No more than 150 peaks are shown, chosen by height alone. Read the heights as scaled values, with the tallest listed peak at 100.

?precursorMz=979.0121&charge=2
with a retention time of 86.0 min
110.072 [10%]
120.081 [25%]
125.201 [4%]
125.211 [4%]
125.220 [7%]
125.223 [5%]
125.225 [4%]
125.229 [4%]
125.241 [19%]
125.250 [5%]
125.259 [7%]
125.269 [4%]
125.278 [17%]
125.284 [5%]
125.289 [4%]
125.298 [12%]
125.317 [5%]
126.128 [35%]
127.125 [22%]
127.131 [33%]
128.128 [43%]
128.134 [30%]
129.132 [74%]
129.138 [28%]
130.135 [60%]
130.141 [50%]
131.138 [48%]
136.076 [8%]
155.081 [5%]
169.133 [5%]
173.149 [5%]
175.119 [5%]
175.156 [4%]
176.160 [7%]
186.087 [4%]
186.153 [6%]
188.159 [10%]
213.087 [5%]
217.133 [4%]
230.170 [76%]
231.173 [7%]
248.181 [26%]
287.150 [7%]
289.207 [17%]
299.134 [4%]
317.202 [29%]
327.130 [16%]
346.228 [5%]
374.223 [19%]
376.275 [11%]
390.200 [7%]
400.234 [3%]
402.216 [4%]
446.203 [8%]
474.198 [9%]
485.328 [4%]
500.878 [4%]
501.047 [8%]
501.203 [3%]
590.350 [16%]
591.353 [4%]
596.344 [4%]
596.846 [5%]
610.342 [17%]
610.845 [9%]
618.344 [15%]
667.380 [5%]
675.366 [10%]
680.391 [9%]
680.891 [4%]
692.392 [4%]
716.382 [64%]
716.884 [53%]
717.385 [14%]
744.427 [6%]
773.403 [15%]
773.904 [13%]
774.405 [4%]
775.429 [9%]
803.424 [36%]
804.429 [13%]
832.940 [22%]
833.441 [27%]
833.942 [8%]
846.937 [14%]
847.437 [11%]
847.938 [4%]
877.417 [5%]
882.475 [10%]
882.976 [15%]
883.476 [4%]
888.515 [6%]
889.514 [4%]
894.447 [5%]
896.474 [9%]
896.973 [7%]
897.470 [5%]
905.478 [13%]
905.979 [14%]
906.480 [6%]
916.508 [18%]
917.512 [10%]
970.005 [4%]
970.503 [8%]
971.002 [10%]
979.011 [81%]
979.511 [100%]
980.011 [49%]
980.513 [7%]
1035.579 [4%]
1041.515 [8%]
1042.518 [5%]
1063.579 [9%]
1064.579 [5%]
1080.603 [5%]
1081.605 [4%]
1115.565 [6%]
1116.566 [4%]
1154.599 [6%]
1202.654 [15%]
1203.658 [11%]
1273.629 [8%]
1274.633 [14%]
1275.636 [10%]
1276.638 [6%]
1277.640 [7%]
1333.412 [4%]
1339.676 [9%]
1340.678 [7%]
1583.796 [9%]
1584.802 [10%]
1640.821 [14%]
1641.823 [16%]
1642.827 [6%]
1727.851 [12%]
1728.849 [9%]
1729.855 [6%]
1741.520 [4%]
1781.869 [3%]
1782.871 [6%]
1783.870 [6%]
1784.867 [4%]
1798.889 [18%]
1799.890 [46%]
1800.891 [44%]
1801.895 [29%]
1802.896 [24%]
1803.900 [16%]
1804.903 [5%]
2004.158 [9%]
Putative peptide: [TMT6plex]-SGPFGQIFRPDNFVF (prob. 0.98)
Modifications: a TMT 6/10/11-plex tag on the N-terminus
Calculated mass: 1956.0097 Da
Explained intensity: 66%
Bonds covered: 12 of 14
Observed mass: 1956.010 Da
Specificity: one end was not made by the enzyme
Order taken from the database: P3-F4, P10-D11
Peak assignments: 979.511 [prec^2+i], 979.011 [prec^2], 230.170 [tag ion], 129.132 [tag reporter], 716.382 [b11^2], 130.135 [tag reporter], 716.884 [b11^2+i], 130.141 [tag reporter], 980.011 [prec^2+2i], 131.138 [tag reporter], 128.128 [tag reporter], 803.424 [b6], 126.128 [tag reporter], 127.131 [tag reporter], 128.134 [tag reporter], 317.202 [b1], 129.138 [tag reporter], 120.081 [imm. F], 127.125 [tag reporter], 374.223 [b2], 916.508 [b7], 289.207 [a1], 610.342 [b9^2], 327.130 [internal-PDN], 1641.823 [y14+i], 590.350 [a4], 618.344 [b4], 1202.654 [b9-NH3], 773.403 [b12^2], 846.937 [b13^2], 717.385 [b11^2+2i], 1640.821 [y14], 773.904 [b12^2+i], 804.429 [b6+i], 847.437 [b13^2+i], 1203.658 [b9-NH3+i], 971.002 [prec-NH3^2+i], 1584.802 [y13+i], 917.512 [b7+i], 675.366 [b5], 896.474 [b14^2], 1063.579 [b8], 610.845 [b9^2+i], 474.198 [internal-PDNF], 775.429 [a6], 1583.796 [y13], 1339.676 [y11], 970.503 [prec-NH3^2], 1041.515 [y8], 231.173 [tag ion+i], 1340.678 [y11+i], 896.973 [b14^2+i], 980.513 [prec^2+3i], 1154.599 [y9], 1642.827 [y14+2i], 888.515 [a7], 897.470 [b14^2+2i], 346.228 [a2], 1064.579 [b8+i], 894.447 [y7], 1042.518 [y8+i], 877.417 [y7-NH3], 970.005 [prec-H2O^2], 1035.579 [a8], 847.938 [b13^2+2i], 889.514 [a7+i], 774.405 [b12^2+2i], 591.353 [a4+i]

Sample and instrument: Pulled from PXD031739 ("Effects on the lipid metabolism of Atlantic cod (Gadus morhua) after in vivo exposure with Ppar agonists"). The sample was taken from Gadus morhua. Sample details: material: liver. Proteolysis was carried out with trypsin. Instrument: Q Exactive (fragmentation by HCD).